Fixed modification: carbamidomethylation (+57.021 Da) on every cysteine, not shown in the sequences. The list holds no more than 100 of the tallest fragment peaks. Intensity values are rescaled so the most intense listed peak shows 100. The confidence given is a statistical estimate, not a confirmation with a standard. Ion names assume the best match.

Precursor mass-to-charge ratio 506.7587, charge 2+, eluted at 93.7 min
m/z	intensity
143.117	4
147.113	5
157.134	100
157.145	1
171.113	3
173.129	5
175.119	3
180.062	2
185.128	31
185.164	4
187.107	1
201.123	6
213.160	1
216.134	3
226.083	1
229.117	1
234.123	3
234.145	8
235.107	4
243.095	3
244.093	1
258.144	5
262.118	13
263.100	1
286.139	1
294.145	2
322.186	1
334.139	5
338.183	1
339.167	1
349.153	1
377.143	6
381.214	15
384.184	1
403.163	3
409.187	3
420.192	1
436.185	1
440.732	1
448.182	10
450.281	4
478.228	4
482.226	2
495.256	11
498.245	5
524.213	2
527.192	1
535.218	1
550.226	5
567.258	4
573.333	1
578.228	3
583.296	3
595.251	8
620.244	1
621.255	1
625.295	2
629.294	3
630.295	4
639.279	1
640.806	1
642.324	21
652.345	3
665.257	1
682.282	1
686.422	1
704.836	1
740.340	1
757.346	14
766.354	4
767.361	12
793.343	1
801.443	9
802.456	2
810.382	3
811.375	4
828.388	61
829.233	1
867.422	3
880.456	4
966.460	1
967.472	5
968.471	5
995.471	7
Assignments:
m/z 147.11: y1 +K
m/z 234.15: y2 +S
m/z 381.21: y3 +F
m/z 495.26: y4 +N
m/z 642.32: y5 +F
m/z 757.35: y6 +D
m/z 828.39: y7 +A
m/z 185.13: b2 +AI
m/z 216.13: y2-18
m/z 478.23: y4-17
m/z 625.30: y5-17
m/z 810.38: y7-18
m/z 157.13: a2
m/z 498.25: parent-17(2+)
m/z 234.12: FN-28 internal
m/z 235.11: FS internal
m/z 262.12: FN internal
m/z 263.10: DF internal
m/z 334.14: ADF internal
m/z 349.15: NFS internal
m/z 377.14: DFN internal
m/z 409.19: FNF internal
m/z 448.18: ADFN internal
m/z 524.21: DFNF internal
Best candidate: AIADFNFSK
Probability correct: 99%
Mods: none
Elemental formula: C47H69N11O14
Intensity explained: 66%
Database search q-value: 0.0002
From protein: ATP-dependent zinc metalloprotease FtsH 1 (ftsH1, Q6MLS7)
Species: Bdellovibrio bacteriovorus
Neutral mass: 1011.503 Da
Residues the ladder does not order: A1-I2

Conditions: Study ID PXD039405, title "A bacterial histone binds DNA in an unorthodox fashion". Proteins were subjected to digestion with trypsin. The data were collected using HCD fragmentation.